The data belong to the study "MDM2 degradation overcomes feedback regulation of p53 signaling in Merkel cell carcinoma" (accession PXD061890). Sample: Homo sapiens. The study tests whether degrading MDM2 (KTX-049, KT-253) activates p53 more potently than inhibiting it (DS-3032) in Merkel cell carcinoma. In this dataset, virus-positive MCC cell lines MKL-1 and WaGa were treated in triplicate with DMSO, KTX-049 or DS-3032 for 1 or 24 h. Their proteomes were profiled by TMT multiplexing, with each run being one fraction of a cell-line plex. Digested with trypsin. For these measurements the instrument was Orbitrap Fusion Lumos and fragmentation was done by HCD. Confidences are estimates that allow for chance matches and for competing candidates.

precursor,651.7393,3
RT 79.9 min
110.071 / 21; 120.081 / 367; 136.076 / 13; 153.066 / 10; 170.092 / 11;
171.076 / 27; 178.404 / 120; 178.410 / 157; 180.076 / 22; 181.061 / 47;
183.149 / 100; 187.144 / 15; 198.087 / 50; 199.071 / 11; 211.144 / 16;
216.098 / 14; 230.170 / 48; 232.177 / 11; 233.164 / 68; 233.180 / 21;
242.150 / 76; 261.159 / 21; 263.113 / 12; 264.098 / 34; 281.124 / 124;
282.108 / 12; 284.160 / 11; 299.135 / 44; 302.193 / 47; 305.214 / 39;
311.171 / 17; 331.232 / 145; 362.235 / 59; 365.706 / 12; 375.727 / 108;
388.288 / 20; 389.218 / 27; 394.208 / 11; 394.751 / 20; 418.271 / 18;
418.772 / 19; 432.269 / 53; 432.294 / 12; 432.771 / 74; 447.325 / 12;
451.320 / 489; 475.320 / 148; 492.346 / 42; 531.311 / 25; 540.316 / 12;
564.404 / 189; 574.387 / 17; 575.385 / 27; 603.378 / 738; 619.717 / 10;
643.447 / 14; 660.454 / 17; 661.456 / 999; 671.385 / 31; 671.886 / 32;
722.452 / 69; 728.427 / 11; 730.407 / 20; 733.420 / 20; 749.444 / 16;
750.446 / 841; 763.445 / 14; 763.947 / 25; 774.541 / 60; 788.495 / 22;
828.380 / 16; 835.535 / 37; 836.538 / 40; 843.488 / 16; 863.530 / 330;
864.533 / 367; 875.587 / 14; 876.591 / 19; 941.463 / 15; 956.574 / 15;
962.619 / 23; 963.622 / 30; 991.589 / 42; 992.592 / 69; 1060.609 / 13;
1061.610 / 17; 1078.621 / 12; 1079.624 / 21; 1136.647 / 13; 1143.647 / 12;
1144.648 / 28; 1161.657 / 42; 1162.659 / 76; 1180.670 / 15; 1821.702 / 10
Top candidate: [TMTpro]-GLQFIQSTLPLK[TMTpro] (99%)
Monoisotopic mass: 1952.1956 Da
Error: +0.3 ppm
Bonds covered: 11 of 11
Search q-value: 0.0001
Protein: Zinc finger CCCH domain-containing protein 7B (ZC3H7B, Q9UGR2)
Location: 13-24
Order taken from the database: none
Ions assigned: immonium F (120.08); internal LP-CO (183.15); internal QS-H2O (198.09); internal LP (211.14); internal QS (216.10); internal FI-CO (233.16); internal LQ (242.15); internal FI (261.16); tag ion (305.21); y3++ (331.23); b1 (362.24); internal LQF (389.22); a2 (447.33); y1 (451.32); b2 (475.32); y2 (564.40); a3 (575.39); b3 (603.38); y3-H2O (643.45); y3 (661.46); a4 (722.45); b4-NH3 (733.42); b4 (750.45); y4 (774.54); a5 (835.54); b5 (863.53); y5 (875.59); y6 (962.62); b6 (991.59); b7-H2O (1060.61); b7-H2O M+1 (1061.61); b7 (1078.62); b8-H2O (1161.66)